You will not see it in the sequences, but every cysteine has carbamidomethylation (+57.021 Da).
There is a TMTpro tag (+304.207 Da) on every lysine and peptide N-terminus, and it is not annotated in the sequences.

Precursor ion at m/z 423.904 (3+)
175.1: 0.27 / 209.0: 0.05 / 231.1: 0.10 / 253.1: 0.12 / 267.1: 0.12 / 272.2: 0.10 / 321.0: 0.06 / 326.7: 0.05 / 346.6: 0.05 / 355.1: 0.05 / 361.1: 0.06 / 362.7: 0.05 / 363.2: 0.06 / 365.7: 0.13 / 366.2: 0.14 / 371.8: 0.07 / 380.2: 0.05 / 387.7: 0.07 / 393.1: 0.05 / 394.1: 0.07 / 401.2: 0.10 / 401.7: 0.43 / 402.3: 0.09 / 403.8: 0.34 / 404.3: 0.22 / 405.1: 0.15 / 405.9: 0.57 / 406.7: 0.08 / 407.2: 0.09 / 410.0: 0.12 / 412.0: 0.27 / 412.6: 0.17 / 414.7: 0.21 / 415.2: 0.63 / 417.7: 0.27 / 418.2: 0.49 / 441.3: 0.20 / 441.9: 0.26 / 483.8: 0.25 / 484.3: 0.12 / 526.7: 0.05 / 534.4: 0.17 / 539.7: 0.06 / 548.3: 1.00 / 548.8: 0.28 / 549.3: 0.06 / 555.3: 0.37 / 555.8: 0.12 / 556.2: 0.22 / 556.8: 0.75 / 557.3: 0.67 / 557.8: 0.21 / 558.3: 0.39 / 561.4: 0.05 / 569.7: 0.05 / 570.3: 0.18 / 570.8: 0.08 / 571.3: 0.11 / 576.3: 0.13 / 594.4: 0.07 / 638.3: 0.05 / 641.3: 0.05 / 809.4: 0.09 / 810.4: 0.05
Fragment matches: 175.1 is y1+ +R; 441.3 is y3+ +HE; 570.3 is y4+ +E; 641.3 is y5+ +A; 809.4 is y7+ +PA; 231.1 is b1++ +R; 415.2 is b5++; 483.8 is b6++ +H; 548.3 is b7++ +E; 418.2 is p-H2O+++; 810.4 is y7+ isotope
Putative peptide: RPAAEHER (confidence 0.99)
Molecular formula: C47[13C]7H89N17[15N]2O16 | Bonds covered: 6 of 7 | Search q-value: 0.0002 | Protein match: Uncharacterized protein (KY5_1145c, A0A291Q3R7) | Residues whose order the peaks leave open: P2-A3

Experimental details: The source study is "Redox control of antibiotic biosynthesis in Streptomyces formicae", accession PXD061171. Organism(s): Streptomyces formicae. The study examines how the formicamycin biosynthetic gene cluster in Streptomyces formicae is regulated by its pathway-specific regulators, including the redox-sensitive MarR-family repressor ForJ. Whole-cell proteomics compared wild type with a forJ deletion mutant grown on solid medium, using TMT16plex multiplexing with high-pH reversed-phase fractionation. Sample details: material: whole-cell biomass; medium: SFM agar; time: 5 days growth. Digestion enzyme: trypsin. Data were collected with CID fragmentation on Orbitrap Eclipse. Expect fragment mass errors of up to 0.5 m/z.